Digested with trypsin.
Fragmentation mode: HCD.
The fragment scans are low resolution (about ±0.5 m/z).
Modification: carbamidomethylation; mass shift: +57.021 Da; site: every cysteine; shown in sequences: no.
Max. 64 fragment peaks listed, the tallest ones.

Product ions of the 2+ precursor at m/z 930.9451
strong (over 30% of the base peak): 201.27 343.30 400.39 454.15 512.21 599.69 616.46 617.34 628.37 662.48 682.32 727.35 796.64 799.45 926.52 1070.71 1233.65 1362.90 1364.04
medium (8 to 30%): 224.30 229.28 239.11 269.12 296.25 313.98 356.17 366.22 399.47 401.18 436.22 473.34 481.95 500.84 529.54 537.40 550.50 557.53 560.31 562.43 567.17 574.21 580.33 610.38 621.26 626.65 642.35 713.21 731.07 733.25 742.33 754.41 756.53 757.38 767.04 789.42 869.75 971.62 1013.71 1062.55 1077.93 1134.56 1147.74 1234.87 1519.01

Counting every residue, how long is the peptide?
It contains 18 residues.

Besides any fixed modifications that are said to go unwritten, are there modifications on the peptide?
No, none.

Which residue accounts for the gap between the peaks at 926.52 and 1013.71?
They sit 87.19 apart, and that matches serine (S) (residue mass 87.03).

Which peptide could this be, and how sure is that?
DLNGVEYGSGINNGQPAR, 0.99

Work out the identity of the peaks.
y6 at 642.35, y7 at 756.53, y8 at 869.75, y9 at 926.52, y10 at 1013.71, y11 at 1070.71, y12 at 1233.65, y12²⁺ at 617.34, y13 at 1362.90, y13²⁺ at 682.32, b2 at 229.28, b4 at 400.39, b6 at 628.37, b6-H2O at 610.38, a2 at 201.27, y3 or b3 at 343.30, y15 or b15 at 1519.01, y13 M+1 at 1364.04

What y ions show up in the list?
y6, y7, y8, y9, y10, y11, y12 and y13.

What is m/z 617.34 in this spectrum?
The identity of the m/z 617.34 peak is y12²⁺: the last 12 residues (YGSGINNGQPAR), charge 2+.